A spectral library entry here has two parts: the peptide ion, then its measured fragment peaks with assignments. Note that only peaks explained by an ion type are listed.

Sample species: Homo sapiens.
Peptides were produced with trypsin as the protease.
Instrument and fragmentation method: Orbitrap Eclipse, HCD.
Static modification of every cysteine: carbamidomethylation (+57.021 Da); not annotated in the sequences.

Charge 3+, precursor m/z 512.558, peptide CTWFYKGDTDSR
120.0807|49[immonium F]  133.0425|18[a1+]  159.0914|36[immonium W]  234.0903|42[a2+]  262.1514|100[y2+]  389.6926|36[y7++]  544.7579|35[y9++]  637.7993|26[y10++]
650.2758|86[y6+]  941.4403|25[y8+]
Match confidence: 0.99